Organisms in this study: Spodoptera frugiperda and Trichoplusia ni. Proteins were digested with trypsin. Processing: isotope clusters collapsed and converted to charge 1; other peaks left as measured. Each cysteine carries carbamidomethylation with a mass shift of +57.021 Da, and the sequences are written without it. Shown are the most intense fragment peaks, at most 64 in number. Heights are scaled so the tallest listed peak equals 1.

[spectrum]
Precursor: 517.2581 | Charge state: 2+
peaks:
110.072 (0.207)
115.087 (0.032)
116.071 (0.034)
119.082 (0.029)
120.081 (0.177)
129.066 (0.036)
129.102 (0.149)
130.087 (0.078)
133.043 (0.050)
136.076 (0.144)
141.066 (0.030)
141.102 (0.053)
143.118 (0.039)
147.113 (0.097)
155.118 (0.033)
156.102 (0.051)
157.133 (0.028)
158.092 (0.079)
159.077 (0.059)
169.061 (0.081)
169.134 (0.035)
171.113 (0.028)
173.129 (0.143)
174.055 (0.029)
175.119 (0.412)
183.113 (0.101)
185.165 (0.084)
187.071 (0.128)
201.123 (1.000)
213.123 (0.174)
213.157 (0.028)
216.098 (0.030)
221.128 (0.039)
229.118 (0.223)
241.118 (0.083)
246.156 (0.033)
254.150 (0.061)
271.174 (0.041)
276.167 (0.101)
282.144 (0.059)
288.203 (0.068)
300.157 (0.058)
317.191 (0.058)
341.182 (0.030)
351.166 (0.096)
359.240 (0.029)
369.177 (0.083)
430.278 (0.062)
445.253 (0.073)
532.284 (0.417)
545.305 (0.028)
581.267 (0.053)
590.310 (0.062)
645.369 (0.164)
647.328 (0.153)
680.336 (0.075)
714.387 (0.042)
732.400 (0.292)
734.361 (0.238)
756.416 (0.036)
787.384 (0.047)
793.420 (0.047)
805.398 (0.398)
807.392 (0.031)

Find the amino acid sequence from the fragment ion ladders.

A precursor at m/z 517.2581 with charge 2+ means a neutral mass of 1032.502 Da.

y series, C-terminal residue first, counted from water plus a proton (19.018):
y1 175.119: +156.101 = R
y2 288.203: +113.084 = L/I
y3 359.240: +71.037 = A
y4 430.278: +71.038 = A
y5 590.310: +160.032 = C(+57.02)
y6 647.328: +57.018 = G
y7 734.361: +87.033 = S
y8 805.398: +71.037 = A
Taking the last y ion from MH+ leaves 228.11 = a gap that fits D + L/I, or E + V, or M + P (order open)

b fragments, read from the N-terminus, starting with one proton (1.007):
b2 229.118: +228.111 = a gap that fits D + L/I, or E + V, or M + P (order open)
b3 300.157: +71.039 = A

Combined: [gap 228.111]ASGCAALR. These steps give only the mass of each gap. Read L as L or I.

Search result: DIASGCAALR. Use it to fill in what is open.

DI accounts for the 228.111 gap (calc. 228.111).
The peptide's calculated mass is 1032.502 Da.

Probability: 99%
Interpreted peaks: y1 = 175.119; y2 = 288.203; y3 = 359.240; y4 = 430.278; y5 = 590.310; y6 = 647.328; y7 = 734.361; y8 = 805.398; b2 = 229.118; b3 = 300.157; y1-17 = 158.092; y2-17 = 271.174; y8-18 = 787.384; b3-18 = 282.144; b4-18 = 369.177; a2 = 201.123; AS-18 internal = 141.066; AS internal = 159.077; ASG internal = 216.098; Imm-C(cam) = 133.043